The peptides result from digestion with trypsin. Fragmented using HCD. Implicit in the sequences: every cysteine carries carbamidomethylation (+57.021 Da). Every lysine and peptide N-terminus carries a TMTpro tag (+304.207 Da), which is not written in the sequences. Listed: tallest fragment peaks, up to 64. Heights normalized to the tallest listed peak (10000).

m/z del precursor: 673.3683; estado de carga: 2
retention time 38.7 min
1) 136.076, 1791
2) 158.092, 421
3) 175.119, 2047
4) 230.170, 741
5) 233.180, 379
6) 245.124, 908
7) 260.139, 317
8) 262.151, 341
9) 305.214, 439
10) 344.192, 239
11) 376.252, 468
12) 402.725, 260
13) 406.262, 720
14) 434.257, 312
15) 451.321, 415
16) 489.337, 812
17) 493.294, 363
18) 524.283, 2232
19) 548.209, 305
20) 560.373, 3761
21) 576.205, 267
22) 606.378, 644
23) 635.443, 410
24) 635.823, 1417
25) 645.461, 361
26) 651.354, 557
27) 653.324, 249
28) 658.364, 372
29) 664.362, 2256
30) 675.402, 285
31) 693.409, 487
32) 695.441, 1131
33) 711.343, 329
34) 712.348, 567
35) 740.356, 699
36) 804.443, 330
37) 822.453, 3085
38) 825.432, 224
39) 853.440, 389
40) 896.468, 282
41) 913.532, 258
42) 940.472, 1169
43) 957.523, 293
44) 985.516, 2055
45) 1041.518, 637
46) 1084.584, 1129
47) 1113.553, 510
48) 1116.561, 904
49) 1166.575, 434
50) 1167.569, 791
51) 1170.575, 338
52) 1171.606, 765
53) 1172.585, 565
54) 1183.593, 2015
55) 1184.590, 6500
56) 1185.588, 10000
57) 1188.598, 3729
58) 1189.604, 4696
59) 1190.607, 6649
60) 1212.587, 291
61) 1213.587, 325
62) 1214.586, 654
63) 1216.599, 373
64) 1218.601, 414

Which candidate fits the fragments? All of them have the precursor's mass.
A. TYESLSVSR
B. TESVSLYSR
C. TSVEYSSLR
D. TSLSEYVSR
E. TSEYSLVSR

TSLSEYVSR, option D.

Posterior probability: 99%
Peaks accounted for: 175.119 is y1 +R; 262.151 is y2 +S; 524.283 is y4 +YV; 653.324 is y5 +E; 740.356 is y6 +S; 853.440 is y7 +L; 940.472 is y8 +S; 406.262 is b1 +T; 493.294 is b2 +S; 606.378 is b3 +L; 693.409 is b4 +S; 822.453 is b5 +E; 985.516 is b6 +Y; 1084.584 is b7 +V; 1171.606 is b8 +S; 158.092 is y1-NH3; 245.124 is y2-NH3; 344.192 is y3-NH3; 675.402 is b4-H2O; 804.443 is b5-H2O; 957.523 is a6; 664.362 is precursor-H2O^2; 136.076 is imm. Y; 305.214 is tag ion